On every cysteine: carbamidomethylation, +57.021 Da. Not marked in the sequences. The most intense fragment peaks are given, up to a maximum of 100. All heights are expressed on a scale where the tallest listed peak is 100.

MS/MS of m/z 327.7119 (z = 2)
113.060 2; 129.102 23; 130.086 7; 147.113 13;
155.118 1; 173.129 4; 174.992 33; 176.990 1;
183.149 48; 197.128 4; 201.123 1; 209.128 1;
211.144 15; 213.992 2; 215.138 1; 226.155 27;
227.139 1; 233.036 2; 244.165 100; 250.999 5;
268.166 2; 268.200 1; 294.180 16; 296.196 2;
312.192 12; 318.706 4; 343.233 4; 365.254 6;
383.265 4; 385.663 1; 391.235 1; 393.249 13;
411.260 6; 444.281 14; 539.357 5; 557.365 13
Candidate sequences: {"PLTVPK": "favoured, 65%", "PITVPK": "outside chance, 35%"}
I/L variants: identical fragment masses.
Observed mass: 653.409 Da
Explained peaks, taking the likeliest candidate: 129.102 [y1-H2O], 130.086 [y1-NH3], 147.113 [y1], 173.129 [internal-TV-CO], 183.149 [a2], 197.128 [internal-VP], 201.123 [internal-TV], 211.144 [b2], 215.138 [internal-LT], 226.155 [y2-H2O], 227.139 [y2-NH3], 244.165 [y2], 294.180 [b3-H2O], 312.192 [b3], 318.706 [precursor-H2O²⁺], 343.233 [y3], 383.265 [a4], 393.249 [b4-H2O], 411.260 [b4], 444.281 [y4], 539.357 [y5-H2O], 557.365 [y5]

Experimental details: Sample organism: Homo sapiens. Enzyme used for proteolysis: trypsin. Ion dissociation was performed by HCD.